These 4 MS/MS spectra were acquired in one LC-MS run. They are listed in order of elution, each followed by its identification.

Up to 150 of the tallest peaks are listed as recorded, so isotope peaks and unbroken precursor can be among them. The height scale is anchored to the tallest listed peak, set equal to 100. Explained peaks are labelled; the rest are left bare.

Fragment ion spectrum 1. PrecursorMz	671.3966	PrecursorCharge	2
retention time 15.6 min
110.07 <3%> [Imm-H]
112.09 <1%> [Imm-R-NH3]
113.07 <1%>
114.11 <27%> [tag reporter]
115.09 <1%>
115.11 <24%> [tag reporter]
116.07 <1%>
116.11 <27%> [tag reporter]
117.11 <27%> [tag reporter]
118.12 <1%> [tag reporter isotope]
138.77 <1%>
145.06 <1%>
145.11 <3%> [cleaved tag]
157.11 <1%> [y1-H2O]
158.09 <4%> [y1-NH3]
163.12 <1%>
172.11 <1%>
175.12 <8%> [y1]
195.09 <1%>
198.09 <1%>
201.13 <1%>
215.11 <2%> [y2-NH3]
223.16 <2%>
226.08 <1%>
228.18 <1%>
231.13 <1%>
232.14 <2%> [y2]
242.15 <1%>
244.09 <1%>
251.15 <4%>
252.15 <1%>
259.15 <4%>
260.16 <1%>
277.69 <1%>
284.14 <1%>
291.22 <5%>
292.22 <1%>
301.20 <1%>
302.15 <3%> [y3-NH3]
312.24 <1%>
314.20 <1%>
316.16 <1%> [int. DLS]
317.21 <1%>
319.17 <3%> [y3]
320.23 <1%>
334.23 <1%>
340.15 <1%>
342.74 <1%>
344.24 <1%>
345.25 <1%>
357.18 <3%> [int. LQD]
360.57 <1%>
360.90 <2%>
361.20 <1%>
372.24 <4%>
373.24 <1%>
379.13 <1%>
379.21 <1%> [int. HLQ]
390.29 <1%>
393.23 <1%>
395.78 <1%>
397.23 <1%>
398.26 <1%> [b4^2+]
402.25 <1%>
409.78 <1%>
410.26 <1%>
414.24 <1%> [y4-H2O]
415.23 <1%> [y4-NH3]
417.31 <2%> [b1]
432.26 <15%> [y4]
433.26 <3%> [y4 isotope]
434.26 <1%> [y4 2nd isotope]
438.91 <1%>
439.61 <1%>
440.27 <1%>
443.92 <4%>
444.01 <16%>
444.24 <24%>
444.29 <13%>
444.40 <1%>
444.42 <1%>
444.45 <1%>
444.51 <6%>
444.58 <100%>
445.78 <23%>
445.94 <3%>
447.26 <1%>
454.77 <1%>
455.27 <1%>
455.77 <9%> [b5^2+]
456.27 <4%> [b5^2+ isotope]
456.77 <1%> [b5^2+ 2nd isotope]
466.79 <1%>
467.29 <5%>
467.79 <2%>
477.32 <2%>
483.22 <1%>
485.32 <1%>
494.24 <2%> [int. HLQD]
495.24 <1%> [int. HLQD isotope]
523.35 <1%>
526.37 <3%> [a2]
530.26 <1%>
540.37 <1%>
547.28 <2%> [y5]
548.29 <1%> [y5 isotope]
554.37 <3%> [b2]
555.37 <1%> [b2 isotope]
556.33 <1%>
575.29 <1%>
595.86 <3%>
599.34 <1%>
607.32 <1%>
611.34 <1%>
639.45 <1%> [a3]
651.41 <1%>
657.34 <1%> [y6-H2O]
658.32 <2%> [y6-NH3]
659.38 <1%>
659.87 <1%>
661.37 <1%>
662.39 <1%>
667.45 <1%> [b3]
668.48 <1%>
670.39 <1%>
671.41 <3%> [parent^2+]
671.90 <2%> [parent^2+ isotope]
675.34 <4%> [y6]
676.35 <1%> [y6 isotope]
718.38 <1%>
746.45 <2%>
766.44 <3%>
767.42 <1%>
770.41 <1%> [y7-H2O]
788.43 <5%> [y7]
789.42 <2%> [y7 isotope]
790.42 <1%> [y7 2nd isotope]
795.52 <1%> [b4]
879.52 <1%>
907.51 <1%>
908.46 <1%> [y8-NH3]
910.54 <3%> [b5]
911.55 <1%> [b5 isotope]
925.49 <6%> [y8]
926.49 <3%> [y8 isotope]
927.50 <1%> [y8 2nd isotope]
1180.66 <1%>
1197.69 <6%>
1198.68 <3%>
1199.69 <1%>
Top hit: [iTRAQ4plex]-K[iTRAQ4plex]HLQDLSGR
ID confidence: 0.99
Next best: none found
Mods: an iTRAQ 4-plex tag on the N-terminus and an iTRAQ 4-plex tag on K1
Chemical formula: C52[13C]6H100N18[15N]2O16
Explained intensity: 44%
Observed mass: 1340.779 Da
Residues the ladder does not order: none

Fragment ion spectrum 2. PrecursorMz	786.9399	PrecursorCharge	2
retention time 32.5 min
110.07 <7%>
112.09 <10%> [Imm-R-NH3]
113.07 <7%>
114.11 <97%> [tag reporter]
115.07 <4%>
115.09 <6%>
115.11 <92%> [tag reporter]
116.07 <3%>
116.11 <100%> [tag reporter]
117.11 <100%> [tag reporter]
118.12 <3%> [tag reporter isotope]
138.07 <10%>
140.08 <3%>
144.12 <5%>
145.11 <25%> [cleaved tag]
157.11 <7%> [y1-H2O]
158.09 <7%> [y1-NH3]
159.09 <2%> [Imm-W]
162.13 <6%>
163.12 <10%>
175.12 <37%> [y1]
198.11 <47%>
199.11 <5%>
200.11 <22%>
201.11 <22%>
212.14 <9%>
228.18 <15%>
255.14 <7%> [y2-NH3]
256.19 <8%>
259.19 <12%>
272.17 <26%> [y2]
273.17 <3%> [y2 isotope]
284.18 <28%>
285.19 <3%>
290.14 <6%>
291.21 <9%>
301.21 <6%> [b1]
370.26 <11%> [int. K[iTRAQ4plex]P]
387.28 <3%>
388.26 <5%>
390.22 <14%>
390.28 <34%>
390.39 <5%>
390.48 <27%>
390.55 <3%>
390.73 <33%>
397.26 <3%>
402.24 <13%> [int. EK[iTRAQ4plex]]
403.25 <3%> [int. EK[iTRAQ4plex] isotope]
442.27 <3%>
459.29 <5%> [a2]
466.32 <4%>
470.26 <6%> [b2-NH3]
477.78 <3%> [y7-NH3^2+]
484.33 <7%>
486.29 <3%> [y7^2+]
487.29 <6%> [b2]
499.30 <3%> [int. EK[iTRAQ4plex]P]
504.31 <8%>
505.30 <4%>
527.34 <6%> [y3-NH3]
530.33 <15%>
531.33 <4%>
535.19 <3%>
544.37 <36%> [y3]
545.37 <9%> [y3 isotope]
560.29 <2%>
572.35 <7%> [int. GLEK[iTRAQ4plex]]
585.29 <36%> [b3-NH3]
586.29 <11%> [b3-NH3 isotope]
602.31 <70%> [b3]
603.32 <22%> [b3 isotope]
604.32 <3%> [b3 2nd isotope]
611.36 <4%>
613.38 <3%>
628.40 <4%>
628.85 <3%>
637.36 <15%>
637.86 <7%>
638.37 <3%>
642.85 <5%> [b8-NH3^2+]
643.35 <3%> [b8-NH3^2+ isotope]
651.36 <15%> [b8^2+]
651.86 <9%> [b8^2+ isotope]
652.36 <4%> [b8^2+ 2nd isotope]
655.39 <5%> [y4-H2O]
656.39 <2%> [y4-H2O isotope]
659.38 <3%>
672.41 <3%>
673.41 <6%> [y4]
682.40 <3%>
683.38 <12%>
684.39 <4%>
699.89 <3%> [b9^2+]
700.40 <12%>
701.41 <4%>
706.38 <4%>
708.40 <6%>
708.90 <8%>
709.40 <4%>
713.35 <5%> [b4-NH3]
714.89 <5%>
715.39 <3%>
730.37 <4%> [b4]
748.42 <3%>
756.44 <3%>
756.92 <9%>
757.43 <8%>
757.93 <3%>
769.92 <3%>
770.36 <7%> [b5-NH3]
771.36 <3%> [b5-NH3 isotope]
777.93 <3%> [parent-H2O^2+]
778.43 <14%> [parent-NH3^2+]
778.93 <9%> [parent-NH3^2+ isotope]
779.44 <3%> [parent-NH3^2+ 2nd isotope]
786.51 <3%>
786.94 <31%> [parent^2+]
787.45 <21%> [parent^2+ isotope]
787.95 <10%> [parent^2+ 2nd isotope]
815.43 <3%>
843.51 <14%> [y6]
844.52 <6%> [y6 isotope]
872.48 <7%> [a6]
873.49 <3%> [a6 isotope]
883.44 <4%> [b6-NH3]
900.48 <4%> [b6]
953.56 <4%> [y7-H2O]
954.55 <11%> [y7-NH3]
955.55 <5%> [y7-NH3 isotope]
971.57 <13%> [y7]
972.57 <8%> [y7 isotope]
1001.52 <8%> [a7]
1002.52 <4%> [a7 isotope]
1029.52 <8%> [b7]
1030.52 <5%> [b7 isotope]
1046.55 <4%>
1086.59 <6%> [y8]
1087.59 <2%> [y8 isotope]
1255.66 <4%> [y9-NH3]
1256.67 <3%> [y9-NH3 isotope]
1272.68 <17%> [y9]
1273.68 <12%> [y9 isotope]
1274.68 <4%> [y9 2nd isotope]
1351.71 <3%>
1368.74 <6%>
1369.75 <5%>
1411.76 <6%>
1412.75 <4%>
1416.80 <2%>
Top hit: [iTRAQ4plex]-RWDQGLEK[iTRAQ4plex]PR
ID confidence: 0.99
Next best: none found
Mods: an iTRAQ 4-plex tag on the N-terminus and an iTRAQ 4-plex tag on K8
Chemical formula: C64[13C]6H113N21[15N]2O18
Explained intensity: 65%
Observed mass: 1571.865 Da
Residues the ladder does not order: G5-L6

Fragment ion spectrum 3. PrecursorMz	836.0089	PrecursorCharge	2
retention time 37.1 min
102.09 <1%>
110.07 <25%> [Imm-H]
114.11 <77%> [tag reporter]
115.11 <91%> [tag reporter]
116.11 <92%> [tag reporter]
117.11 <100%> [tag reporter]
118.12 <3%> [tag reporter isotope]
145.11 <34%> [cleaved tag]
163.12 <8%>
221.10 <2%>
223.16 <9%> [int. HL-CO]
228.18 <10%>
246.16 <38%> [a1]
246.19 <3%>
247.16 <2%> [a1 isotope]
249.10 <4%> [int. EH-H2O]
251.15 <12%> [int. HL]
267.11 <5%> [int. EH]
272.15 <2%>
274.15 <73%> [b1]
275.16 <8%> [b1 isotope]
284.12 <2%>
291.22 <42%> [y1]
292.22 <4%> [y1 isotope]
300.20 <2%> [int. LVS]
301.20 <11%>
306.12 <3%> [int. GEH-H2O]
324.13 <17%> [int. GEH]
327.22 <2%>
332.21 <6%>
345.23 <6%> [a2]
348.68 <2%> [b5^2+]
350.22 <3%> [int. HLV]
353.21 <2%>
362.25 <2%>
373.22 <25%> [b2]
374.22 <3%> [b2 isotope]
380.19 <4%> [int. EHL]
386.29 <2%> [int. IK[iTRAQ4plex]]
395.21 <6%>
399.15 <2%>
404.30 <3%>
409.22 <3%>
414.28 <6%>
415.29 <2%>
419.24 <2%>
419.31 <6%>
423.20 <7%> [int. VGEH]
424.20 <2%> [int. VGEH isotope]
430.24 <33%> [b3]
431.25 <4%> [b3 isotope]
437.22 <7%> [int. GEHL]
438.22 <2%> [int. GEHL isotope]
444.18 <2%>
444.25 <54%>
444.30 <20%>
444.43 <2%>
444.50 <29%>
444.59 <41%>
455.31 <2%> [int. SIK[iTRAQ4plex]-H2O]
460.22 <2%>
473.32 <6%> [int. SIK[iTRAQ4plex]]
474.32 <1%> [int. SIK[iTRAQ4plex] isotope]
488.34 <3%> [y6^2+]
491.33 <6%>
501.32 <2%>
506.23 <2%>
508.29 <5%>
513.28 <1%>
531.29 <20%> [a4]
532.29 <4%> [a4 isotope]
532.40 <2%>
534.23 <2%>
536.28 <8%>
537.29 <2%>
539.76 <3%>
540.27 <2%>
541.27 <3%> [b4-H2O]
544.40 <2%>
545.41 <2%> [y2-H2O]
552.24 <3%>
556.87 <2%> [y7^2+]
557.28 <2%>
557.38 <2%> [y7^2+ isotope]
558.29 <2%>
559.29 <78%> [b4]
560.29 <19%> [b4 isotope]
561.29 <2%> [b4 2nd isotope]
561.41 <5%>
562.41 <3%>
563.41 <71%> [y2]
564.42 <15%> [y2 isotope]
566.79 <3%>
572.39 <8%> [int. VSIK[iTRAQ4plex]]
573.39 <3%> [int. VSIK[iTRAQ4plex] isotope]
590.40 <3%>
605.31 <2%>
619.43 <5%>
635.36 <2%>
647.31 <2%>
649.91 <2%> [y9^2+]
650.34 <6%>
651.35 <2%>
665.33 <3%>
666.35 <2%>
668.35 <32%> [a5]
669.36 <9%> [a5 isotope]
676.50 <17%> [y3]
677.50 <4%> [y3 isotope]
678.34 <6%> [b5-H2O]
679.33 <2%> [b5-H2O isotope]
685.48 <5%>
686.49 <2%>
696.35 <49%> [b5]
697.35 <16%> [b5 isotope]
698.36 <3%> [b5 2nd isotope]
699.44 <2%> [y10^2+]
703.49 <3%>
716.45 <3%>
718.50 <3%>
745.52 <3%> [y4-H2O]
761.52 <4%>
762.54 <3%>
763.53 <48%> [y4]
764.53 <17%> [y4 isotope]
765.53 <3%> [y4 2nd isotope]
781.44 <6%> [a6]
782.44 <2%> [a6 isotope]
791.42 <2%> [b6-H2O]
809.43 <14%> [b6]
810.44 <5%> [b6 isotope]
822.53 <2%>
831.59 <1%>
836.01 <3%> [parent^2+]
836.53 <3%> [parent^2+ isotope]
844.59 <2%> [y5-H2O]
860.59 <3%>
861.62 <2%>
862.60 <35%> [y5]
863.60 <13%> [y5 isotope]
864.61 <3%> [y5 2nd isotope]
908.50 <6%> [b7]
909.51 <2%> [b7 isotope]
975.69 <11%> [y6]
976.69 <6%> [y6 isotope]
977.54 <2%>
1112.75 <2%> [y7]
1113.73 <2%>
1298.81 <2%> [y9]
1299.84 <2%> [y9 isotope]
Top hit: [iTRAQ4plex]-EVGEHLVSIK[iTRAQ4plex]K[iTRAQ4plex]
ID confidence: 0.99
Next best: none found
Mods: an iTRAQ 4-plex tag on the N-terminus, an iTRAQ 4-plex tag on K10 and an iTRAQ 4-plex tag on K11
Chemical formula: C67[13C]9H131N18[15N]3O20
Explained intensity: 79%
Observed mass: 1670.003 Da
Residues the ladder does not order: none

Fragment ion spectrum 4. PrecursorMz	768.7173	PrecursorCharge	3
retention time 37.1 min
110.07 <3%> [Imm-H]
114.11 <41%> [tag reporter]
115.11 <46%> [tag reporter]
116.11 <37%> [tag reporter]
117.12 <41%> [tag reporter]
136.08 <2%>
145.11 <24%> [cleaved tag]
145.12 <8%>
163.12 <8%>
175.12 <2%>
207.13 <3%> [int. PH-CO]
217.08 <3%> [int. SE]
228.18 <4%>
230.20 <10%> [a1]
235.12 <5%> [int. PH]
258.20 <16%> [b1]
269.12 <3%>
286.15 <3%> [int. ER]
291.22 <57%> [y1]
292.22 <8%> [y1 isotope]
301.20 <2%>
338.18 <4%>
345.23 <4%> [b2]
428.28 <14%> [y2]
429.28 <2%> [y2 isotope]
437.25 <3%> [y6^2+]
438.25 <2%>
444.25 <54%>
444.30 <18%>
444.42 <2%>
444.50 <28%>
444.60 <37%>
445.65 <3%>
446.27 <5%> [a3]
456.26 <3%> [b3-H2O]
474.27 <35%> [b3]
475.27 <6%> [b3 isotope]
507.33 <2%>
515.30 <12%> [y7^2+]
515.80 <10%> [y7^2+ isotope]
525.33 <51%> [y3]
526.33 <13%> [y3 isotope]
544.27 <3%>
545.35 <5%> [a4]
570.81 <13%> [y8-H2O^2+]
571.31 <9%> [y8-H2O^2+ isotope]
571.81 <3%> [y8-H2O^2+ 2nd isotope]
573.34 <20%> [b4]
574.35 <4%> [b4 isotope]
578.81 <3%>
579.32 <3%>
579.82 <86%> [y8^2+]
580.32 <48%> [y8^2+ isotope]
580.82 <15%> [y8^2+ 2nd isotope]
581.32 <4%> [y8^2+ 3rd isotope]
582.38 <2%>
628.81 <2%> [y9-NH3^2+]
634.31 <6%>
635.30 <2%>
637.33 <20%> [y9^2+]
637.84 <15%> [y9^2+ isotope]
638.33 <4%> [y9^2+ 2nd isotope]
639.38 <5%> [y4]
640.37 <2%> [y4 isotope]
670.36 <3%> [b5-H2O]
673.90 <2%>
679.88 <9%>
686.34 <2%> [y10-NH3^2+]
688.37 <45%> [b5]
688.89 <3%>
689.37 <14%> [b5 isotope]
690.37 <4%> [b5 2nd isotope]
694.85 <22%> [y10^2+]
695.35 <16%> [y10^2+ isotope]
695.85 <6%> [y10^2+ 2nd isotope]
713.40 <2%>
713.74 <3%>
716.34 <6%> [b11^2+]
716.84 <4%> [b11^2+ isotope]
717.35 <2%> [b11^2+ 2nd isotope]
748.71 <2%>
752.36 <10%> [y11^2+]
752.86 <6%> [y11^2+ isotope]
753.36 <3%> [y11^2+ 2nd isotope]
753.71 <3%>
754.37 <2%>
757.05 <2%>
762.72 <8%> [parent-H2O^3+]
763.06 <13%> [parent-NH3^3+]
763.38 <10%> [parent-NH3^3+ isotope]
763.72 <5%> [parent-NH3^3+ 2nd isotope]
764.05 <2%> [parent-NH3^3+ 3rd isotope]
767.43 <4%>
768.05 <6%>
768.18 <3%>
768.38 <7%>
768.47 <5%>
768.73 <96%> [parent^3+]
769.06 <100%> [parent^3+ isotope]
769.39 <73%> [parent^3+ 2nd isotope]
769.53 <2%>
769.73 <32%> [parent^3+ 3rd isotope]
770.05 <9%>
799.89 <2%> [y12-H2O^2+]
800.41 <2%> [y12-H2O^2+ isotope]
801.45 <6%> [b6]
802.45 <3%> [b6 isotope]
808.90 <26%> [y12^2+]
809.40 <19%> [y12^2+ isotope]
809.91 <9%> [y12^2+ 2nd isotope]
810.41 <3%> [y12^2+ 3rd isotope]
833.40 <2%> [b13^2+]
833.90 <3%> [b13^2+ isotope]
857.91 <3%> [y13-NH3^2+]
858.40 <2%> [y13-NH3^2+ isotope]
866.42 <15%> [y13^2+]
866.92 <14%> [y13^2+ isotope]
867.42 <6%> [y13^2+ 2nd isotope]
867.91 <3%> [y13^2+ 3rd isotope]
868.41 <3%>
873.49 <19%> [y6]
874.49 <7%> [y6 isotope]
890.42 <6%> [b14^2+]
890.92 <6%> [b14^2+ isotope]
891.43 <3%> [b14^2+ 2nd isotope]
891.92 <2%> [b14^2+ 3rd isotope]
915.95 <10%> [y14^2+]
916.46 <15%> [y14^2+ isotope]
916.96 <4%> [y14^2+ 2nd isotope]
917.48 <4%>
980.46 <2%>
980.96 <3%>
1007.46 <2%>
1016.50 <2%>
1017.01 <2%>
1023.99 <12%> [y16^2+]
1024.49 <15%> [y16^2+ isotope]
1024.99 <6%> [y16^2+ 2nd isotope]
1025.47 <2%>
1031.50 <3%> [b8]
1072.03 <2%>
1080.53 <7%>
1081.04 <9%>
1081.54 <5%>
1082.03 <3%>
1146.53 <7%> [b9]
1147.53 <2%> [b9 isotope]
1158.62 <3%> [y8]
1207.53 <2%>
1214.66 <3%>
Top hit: [iTRAQ4plex]-LSEVDIDDDERPHNPHK[iTRAQ4plex]
ID confidence: 0.99
Next best: none found
Mods: an iTRAQ 4-plex tag on the N-terminus and an iTRAQ 4-plex tag on K17
Chemical formula: C92[13C]6H154N28[15N]2O34
Explained intensity: 82%
Observed mass: 2303.130 Da
Residues the ladder does not order: P12-H13

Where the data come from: The biological material was derived from Homo sapiens. Sample conditions: strain: HCT116; material: cells; health: colorectal cancer; itraq mix: metastatic clone (116, 117) vs non-metastatic parent clone (114, 115). Protease: trypsin. Instrument for these spectra: LTQ Orbitrap Velos.